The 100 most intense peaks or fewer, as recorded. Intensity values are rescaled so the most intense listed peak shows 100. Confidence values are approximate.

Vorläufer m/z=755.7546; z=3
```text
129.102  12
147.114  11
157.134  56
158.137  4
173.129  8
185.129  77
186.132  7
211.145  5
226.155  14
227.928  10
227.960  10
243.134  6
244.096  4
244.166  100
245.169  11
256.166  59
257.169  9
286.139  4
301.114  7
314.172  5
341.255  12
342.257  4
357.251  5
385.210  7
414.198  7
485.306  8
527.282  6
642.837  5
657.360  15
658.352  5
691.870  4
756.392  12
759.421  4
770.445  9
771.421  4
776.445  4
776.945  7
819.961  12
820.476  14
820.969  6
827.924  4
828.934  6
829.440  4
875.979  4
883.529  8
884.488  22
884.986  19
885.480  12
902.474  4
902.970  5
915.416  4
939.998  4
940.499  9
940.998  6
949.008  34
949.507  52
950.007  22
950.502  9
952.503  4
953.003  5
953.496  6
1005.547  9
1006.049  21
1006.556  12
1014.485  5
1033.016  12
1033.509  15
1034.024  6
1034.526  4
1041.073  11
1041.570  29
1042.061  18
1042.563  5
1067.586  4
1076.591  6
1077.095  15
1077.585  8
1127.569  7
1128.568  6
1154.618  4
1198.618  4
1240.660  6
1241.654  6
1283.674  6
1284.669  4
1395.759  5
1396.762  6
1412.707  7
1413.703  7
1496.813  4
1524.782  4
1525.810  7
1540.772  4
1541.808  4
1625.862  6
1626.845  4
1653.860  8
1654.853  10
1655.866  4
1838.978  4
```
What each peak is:
147.114	y1 +K
244.166	y2 +P
357.251	y3 +I
485.306	y4 +Q
657.360	y6 +GD
770.445	y7 +L
883.529	y8 +L
776.445	y14++
819.961	y15++ +S
884.488	y16++ +E
949.008	y17++ +E
1005.547	y18++ +I
1041.073	y19++ +A
1076.591	y20++ +A
185.129	b2 +LA
256.166	b3 +A
1283.674	b12
691.870	b13++ +V
129.102	y1-H2O
226.155	y2-H2O
875.979	y16-NH3++
939.998	y17-H2O++
940.499	y17-NH3++
1067.586	y20-H2O++
157.134	a2
211.145	int(IP)
243.134	int(IE)
244.096	int(DQ)
286.139	int(GVE)
301.114	int(GDQ)
314.172	int(AIE)
385.210	int(AAIE)
414.198	int(LGDQ)
158.137	a2 isotope
186.132	b2 isotope
245.169	y2 isotope
257.169	b3 isotope
776.945	y14++ isotope
884.986	y16++ isotope
885.480	y16++ 2nd isotope
940.998	y17-NH3++ isotope
949.507	y17++ isotope
950.007	y17++ 2nd isotope
950.502	y17++ 3rd isotope
1006.049	y18++ isotope
1006.556	y18++ 2nd isotope
1077.095	y20++ isotope
1284.669	b12 isotope
Sequence: LAAIEESGVERQVLLGDQIPK (0.99)
Mods: none | Chemical formula: C99H169N27O33 | Calculated mass: 2264.2376 Da | Bonds covered: 15 of 20 | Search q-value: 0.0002 | From protein: Proteasome subunit beta (Psmb6, A0AAX6PQ17) | Protein positions: 210-230 | Stretches of unproven order: G8-Q12, G16-D17

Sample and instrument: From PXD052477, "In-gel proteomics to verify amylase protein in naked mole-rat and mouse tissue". The study covers Mus musculus and Heterocephalus glaber. Sample conditions: extract: in-gel tryptic digest. The digest was prepared with trypsin. Instrument: Orbitrap Exploris 480, HCD.